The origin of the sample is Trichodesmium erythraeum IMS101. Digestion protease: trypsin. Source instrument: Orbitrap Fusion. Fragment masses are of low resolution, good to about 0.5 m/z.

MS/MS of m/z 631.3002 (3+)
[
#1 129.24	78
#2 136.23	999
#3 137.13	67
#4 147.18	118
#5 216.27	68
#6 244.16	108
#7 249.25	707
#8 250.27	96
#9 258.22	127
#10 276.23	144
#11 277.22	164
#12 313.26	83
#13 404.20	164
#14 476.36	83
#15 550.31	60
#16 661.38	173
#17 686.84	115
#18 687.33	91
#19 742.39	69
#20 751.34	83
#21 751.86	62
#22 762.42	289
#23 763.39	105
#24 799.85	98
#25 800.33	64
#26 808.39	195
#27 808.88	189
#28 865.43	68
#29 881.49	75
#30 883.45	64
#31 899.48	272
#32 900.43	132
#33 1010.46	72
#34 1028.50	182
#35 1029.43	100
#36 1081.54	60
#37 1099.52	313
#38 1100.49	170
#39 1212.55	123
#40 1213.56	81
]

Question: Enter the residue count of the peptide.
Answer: 16 residues in total.

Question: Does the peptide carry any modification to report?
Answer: Yes. Reportable: carbamidomethylation on C5.

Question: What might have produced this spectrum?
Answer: YLNEC[+57.0215]LAEHTGQSIEK (confidence 0.99)

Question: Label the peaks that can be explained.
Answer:
mz,ion
129.24,y1-H2O+
136.23,imm Y
147.18,y1+
249.25,a2+
258.22,y2-H2O+
276.23,y2+
277.22,b2+
476.36,y4+
550.31,y10++
661.38,y6+
686.84,y12++
742.39,y13-H2O++
751.34,y13++
762.42,y7+
763.39,y7+ 13C
808.39,y14++
881.49,y8-H2O+
899.48,y8+
900.43,y8+ 13C
1010.46,y9-H2O+
1028.50,y9+
1029.43,y9+ 13C
1081.54,y10-H2O+
1099.52,y10+
1100.49,y10+ 13C
1212.55,y11+

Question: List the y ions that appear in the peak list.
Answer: y1, y2, y4, y6, y7, y8, y9, y10, y11, y12, y13 and y14.

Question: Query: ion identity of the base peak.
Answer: The signal at m/z 136.23 corresponds to imm Y, namely the immonium ion of tyrosine.